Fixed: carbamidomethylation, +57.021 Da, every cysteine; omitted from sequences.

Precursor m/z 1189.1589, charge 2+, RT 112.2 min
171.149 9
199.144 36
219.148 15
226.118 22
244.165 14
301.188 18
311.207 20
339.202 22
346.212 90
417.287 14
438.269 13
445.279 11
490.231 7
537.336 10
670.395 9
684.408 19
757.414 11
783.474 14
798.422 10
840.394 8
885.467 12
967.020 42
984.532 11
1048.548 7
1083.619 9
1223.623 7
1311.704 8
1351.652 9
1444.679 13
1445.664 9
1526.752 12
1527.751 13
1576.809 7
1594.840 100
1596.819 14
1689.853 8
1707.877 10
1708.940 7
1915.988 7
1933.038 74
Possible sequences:
* VVFVPGALPGEEVVVQATNVQPK (0.99)
PTMs: none | Calculated monoisotopic mass: 2376.3053 Da | Share of listed intensity explained: 68% | Cleavages seen: 10 of 22 | Source protein: RNA methyltransferase (BATR1942_01625, A0ABM5LU84) | Location: 39-61 | Protein's organism: Bacillus atrophaeus | Precursor neutral mass: 2376.303 Da
Fragment assignments: 244.165 [y2]; 757.414 [y7]; 885.467 [y8]; 984.532 [y9]; 1083.619 [y10]; 1594.840 [y15]; 1933.038 [y19]; 967.020 [y19^2]; 199.144 [b2]; 346.212 [b3]; 445.279 [b4]; 670.395 [b7]; 783.474 [b8]; 1576.809 [y15-H2O]; 1915.988 [y19-NH3]; 171.149 [a2]; 417.287 [a4]; 226.118 [int(QP)]; 339.202 [int(PGAL)]

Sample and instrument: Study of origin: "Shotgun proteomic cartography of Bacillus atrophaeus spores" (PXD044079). Sample origin: Bacillus atrophaeus ATCC 9372. Experimental condition: strain: ATCC 9372; material: spores; extract: SDS-PAGE single band, trypsin digest. The enzyme used for digestion was trypsin. Measurements were performed with Q Exactive HF as the instrument.